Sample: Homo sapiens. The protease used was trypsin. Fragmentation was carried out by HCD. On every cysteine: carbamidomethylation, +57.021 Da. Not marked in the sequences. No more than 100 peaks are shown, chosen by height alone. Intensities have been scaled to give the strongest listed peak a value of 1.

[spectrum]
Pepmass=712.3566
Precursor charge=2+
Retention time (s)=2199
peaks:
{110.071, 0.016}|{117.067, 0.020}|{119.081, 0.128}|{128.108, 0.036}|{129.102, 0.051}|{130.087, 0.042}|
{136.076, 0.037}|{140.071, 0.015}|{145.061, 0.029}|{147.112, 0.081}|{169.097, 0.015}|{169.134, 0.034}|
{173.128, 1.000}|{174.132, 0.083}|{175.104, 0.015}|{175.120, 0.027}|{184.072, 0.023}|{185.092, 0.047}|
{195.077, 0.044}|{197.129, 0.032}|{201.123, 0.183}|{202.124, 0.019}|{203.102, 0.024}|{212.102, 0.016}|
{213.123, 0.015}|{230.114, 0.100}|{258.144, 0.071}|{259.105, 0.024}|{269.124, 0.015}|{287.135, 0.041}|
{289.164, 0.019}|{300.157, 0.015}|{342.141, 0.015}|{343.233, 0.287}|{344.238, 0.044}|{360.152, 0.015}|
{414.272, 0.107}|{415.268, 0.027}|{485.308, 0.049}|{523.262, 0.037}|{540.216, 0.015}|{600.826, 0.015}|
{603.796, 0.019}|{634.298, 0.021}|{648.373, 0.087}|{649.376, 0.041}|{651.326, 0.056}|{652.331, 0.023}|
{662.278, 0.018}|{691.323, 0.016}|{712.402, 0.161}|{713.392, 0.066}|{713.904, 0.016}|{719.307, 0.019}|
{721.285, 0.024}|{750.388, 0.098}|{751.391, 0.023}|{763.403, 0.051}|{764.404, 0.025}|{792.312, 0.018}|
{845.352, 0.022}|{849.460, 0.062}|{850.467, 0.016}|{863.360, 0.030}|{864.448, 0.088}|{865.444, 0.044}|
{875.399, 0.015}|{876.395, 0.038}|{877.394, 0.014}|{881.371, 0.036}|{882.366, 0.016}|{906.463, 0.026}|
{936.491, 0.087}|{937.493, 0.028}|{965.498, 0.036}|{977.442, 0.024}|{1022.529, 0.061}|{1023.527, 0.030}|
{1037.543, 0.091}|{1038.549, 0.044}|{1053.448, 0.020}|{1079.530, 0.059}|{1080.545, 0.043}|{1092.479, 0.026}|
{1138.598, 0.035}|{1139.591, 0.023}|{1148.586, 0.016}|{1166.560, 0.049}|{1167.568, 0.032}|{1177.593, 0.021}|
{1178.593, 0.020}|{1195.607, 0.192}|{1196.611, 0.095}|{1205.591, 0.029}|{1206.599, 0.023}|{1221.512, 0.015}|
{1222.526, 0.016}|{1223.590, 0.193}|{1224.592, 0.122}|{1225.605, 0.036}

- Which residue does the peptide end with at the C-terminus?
  The residue is lysine (K).

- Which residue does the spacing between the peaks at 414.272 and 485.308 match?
  The gap amounts to 71.036; the matching residue is alanine (A) at residue mass 71.037.

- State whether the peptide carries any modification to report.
  No modifications to list.

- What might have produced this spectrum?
  KTDGGTTDYAAPVK
Probability correct: 99%
Competing matches: none close

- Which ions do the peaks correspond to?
  y1-H2O (129.102); y1-NH3 (130.087); Y immonium (136.076); y1 (147.112); b2-NH3 (213.123); y3 (343.233); y3 iso1 (344.238); y4 (414.272); y5 (485.308); y6 (648.373); y6 iso1 (649.376); y7 (763.403); y7 iso1 (764.404); y8 (864.448); y8 iso1 (865.444); y9 (965.498); y10 (1022.529); y10 iso1 (1023.527); y11 (1079.530)

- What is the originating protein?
  Immunoglobulin heavy variable 3-15 (IGHV3-15, A0A0B4J1V0), residues 73 to 86.

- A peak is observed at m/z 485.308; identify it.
  The peak at m/z 485.308 is assigned to y5, which represents the last 5 residues (AAPVK), charge 1+.

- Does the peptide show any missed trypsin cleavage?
  1; cleavage was missed after K1.